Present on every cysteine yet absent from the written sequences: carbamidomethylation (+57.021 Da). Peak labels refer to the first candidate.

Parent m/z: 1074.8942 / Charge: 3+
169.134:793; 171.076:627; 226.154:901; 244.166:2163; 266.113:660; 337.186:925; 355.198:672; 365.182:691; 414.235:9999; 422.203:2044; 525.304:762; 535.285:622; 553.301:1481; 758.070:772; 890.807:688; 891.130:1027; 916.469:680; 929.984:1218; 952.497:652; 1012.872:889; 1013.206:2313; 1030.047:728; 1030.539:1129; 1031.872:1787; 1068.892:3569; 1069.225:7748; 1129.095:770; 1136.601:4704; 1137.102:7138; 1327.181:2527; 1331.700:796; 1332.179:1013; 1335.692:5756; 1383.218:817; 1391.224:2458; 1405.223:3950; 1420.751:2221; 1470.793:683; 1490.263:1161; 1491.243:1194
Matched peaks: 244.17 (y2 +PK), 414.24 (y4 +P(ox)G), 1030.05 (y22^2+), 1136.60 (y24^2+ +GR), 1335.69 (y28^2+), 1420.75 (y30^2+ +GL), 1012.87 (y32^3+ +PV), 553.30 (b6), 1331.70 (b29^2+), 1405.22 (b30^2+ +F), 1490.26 (b32^2+ +P(ox)G), 226.15 (y2-18), 1327.18 (y28-17^2+), 1383.22 (y29-18^2+), 266.11 (b3-18), 365.18 (b4-18), 422.20 (b5-18), 535.29 (b6-18), 525.30 (a6), 1068.89 (prec-18^3+), 1069.23 (prec-17^3+), 171.08 (P(ox)G internal), 1013.21 (y32^3+ 13C), 1137.10 (y24^2+ 13C)
Assignment: EGPVGLP(ox)GIDGRPGPIGPAGPRGEAGNIGFP(ox)GPK
Estimated probability: 35%
Could also be: nothing close
Measured neutral mass: 3221.661 Da

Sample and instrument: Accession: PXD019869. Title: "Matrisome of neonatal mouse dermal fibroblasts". The sample derives from Mus musculus. Recorded for this sample: material: extracellular matrix deposited by neonatal dermal fibroblasts; genotype: wild type; extract: decellularized matrix, urea solubilized, deglycosylated, Lys-C/trypsin digest. The sample was digested using trypsin. These spectra were measured on LTQ Orbitrap Velos.